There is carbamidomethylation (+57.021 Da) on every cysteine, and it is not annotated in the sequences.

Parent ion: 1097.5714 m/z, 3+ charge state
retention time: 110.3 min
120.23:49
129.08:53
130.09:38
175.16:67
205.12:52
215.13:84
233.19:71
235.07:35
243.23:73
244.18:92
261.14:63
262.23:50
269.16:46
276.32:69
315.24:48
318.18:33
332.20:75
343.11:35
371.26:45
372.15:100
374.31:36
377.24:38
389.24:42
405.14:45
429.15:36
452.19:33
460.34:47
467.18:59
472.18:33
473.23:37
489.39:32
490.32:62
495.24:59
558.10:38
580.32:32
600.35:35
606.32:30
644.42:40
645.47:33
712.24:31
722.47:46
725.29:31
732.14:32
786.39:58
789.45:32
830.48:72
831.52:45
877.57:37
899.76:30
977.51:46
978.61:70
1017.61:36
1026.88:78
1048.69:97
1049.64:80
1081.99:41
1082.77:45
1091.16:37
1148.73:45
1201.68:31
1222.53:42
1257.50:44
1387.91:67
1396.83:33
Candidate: ELFGAPYAYVQPHSGIDANLVAFWAILATR
Posterior probability: 0.90
Modified residues: none
Calculated mass: 3289.6924 Da
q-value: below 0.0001
Neutral mass: 3289.692 Da
Peak labels:
120.23:49 [immonium F]
129.08:53 [?]
130.09:38 [?]
175.16:67 [y1]
205.12:52 [?]
215.13:84 [a2]
233.19:71 [?]
235.07:35 [?]
243.23:73 [b2]
244.18:92 [?]
261.14:63 [?]
262.23:50 [?]
269.16:46 [?]
276.32:69 [y2]
315.24:48 [?]
318.18:33 [?]
332.20:75 [?]
343.11:35 [?]
371.26:45 [?]
372.15:100 [?]
374.31:36 [?]
377.24:38 [?]
389.24:42 [?]
405.14:45 [?]
429.15:36 [?]
452.19:33 [?]
460.34:47 [y4]
467.18:59 [?]
472.18:33 [?]
473.23:37 [?]
489.39:32 [?]
490.32:62 [?]
495.24:59 [?]
558.10:38 [?]
580.32:32 [?]
600.35:35 [?]
606.32:30 [?]
644.42:40 [y6]
645.47:33 [?]
712.24:31 [?]
722.47:46 [?]
725.29:31 [?]
732.14:32 [?]
786.39:58 [?]
789.45:32 [?]
830.48:72 [y7]
831.52:45 [y7 iso1]
877.57:37 [?]
899.76:30 [?]
977.51:46 [y8]
978.61:70 [?]
1017.61:36 [?]
1026.88:78 [y19++]
1048.69:97 [y9]
1049.64:80 [y9 iso1]
1081.99:41 [?]
1082.77:45 [?]
1091.16:37 [?]
1148.73:45 [?]
1201.68:31 [?]
1222.53:42 [?]
1257.50:44 [y23++]
1387.91:67 [?]
1396.83:33 [?]

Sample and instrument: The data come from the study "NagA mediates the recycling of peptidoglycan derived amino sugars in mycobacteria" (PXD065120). The biological source of the sample is Mycolicibacterium smegmatis. The sample: material: whole cells; medium: Middlebrook 7H9; time: mid-exponential phase (OD600 0.8); genotype: wild type. For digestion, trypsin was used. The instrument was Orbitrap Fusion. Fragment masses are of low resolution, good to about 0.5 m/z.